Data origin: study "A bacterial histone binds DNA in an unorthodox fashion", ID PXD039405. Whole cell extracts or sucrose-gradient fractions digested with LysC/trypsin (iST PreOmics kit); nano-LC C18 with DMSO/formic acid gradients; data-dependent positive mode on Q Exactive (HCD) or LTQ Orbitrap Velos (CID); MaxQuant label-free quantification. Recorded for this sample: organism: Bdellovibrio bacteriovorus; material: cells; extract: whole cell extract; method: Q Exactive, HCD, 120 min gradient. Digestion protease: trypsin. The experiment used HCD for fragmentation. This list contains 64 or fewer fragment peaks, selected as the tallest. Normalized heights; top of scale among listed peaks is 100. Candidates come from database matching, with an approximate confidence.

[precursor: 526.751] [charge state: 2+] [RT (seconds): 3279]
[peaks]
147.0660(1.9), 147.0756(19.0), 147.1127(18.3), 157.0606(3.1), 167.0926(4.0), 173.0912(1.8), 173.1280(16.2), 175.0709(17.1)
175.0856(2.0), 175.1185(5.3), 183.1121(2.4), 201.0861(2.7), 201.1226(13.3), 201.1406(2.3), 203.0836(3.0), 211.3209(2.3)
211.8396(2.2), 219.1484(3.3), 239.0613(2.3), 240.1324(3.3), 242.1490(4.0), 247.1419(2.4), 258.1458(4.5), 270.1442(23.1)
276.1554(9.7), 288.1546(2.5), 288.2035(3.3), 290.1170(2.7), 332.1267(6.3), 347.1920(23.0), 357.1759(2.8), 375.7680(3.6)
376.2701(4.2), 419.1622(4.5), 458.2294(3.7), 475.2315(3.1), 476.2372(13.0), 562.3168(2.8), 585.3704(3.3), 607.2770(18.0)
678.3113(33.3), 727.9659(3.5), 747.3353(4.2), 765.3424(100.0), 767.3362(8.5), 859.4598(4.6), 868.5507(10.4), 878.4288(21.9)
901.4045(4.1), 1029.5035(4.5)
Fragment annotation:
147.1127 y(1) +K
276.1554 y(2) +E
347.1920 y(3) +A
476.2372 y(4) +E
607.2770 y(5) +M
678.3113 y(6) +A
765.3424 y(7) +S
878.4288 y(8) +L
175.0709 b(2) +SS
288.1546 b(3) +L
258.1458 y(2)-H2O
458.2294 y(4)-H2O
747.3353 y(7)-H2O
157.0606 b(2)-H2O
270.1442 b(3)-H2O
357.1759 b(4)-H2O
147.0756 a(2)
173.0912 int EA-CO
173.1280 int SL-CO
183.1121 int SL-H2O
201.0861 int EA
201.1226 int SL
203.0836 int AM
290.1170 int SAM
332.1267 int AME
419.1622 int SAME
Suggested sequence: SSLSAMEAEK [99%]
Mods: none; Chemical formula: C42H73N11O18S; Intensity explained: 80%; Bonds covered: 8 of 9; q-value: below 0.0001; Protein match: DUF2799 domain-containing protein (Bd3567, Q6MHH7); Position in protein: 189-198; Organism: Bdellovibrio bacteriovorus; Measured neutral mass: 1051.487 Da; Order not fixed by the main ion series: none